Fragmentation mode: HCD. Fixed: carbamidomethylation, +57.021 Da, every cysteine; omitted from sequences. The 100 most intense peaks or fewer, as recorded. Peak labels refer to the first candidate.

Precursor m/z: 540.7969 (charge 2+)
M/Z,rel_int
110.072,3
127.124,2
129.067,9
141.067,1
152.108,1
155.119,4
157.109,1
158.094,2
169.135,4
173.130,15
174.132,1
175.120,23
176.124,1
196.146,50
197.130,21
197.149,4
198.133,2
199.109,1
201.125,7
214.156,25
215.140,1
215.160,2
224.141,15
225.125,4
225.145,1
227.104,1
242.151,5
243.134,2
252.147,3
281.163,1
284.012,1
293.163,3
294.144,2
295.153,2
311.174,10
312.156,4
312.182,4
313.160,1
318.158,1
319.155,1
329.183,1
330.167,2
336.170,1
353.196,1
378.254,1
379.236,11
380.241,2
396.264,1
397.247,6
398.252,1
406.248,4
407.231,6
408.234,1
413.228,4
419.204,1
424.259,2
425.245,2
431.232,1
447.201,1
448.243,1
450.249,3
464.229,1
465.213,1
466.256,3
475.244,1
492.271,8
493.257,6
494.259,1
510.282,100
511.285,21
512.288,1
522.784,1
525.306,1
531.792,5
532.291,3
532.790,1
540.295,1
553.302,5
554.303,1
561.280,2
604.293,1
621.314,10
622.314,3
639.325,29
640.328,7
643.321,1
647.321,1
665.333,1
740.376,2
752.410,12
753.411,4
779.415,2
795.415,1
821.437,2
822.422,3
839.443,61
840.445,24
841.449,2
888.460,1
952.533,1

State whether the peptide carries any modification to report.
No, there is none to report.

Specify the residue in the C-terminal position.
That is arginine (R).

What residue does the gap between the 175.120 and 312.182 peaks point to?
Spacing 137.062 -> histidine (H), residue mass 137.059.

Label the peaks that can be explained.
175.120 -> y1 +R | 312.182 -> y2 +H | 413.228 -> y3 +T | 510.282 -> y4 +P | 639.325 -> y5 +E | 752.410 -> y6 +I | 839.443 -> y7 +S | 952.533 -> y8 +I | 242.151 -> b2 +QI | 329.183 -> b3 +S | 157.109 -> y1-H2O | 158.094 -> y1-NH3 | 295.153 -> y2-NH3 | 492.271 -> y4-H2O | 493.257 -> y4-NH3 | 621.314 -> y5-H2O | 821.437 -> y7-H2O | 822.422 -> y7-NH3 | 224.141 -> b2-H2O | 225.125 -> b2-NH3 | 311.174 -> b3-H2O | 312.156 -> b3-NH3 | 424.259 -> b4-H2O | 425.245 -> b4-NH3 | 553.302 -> b5-H2O | 888.460 -> b8-H2O | 214.156 -> a2 | 531.792 -> p-H2O++ | 173.130 -> internal IS-CO | 199.109 -> internal PT | 201.125 -> internal IS | 215.140 -> internal IE-CO | 227.104 -> internal EP | 243.134 -> internal IE | 318.158 -> internal PTH-H2O | 330.167 -> internal SIE | 336.170 -> internal PTH | 465.213 -> internal EPTH | 110.072 -> Imm-H | 174.132 -> internal IS-CO isotope | 176.124 -> y1 isotope | 215.160 -> a2 isotope | 225.145 -> b2-H2O isotope | 313.160 -> b3-NH3 isotope | 494.259 -> y4-NH3 isotope | 511.285 -> y4 isotope | 512.288 -> y4 2nd isotope | 532.291 -> p-H2O++ isotope | 532.790 -> p-H2O++ 2nd isotope | 554.303 -> b5-H2O isotope | 622.314 -> y5-H2O isotope | 640.328 -> y5 isotope | 753.411 -> y6 isotope | 840.445 -> y7 isotope | 841.449 -> y7 2nd isotope

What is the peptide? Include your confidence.
  QISIEPTHR (prob. 99%)

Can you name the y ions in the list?
y1, y2, y3, y4, y5, y6, y7 and y8.

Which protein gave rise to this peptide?
Protocadherin-20 (PCDH20, Q8N6Y1), residues 871 to 879.

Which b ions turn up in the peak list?
b2 and b3.

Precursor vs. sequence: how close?
Calculated m/z: 540.7935; error: +6.4 ppm.